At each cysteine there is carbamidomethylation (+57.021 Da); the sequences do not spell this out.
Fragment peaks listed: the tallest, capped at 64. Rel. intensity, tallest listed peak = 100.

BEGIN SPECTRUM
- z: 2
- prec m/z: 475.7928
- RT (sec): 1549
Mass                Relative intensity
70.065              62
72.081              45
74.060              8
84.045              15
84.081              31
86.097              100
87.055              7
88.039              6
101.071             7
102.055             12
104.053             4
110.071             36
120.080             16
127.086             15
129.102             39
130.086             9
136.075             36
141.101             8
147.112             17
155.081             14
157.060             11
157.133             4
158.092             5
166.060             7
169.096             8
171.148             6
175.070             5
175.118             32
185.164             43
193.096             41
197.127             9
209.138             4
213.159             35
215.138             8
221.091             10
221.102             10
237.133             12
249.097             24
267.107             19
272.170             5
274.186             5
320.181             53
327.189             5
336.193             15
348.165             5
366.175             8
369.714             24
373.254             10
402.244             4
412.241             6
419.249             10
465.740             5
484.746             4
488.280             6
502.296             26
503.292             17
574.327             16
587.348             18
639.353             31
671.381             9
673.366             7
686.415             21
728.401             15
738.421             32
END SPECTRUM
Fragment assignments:
* 72.081 = immonium V
* 84.045 = immonium E-H2O
* 86.097 = immonium L/I
* 102.055 = immonium E
* 110.071 = immonium H
* 158.092 = y1-NH3
* 175.118 = y1
* 185.164 = a2
* 209.138 = VH-CO internal
* 213.159 = b2
* 237.133 = VH internal
* 249.097 = HE-H2O internal
* 267.107 = HE internal
* 274.186 = y2
* 320.181 = y5^2
* 348.165 = VHE-H2O internal
* 366.175 = VHE internal
* 369.714 = y6^2
* 373.254 = y3
* 419.249 = y7^2
* 502.296 = y4
* 639.353 = y5
* 738.421 = y6
First choice: IVVHEVVR (99%)
Chemical formula: C43H75N13O11 | Explained intensity: 51% | Cleavages seen: 7 of 7 | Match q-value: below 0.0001 | Taxon: Sparus aurata | Observed mass: 949.571 Da | Stretches of unproven order: none
Probable second peptide in the scan: GYGPATQVR, charge 2, m/z 474.75; its peaks: b2 221.091, y3 402.244, y4 503.292, y5 574.327, y6 671.381, y7 728.401

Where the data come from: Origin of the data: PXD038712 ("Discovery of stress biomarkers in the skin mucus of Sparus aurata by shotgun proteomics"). The biological material was derived from Sparus aurata. Recorded for this sample: material: skin mucus; treatment: hypoxia. The digesting enzyme was trypsin. Recorded on Q Exactive.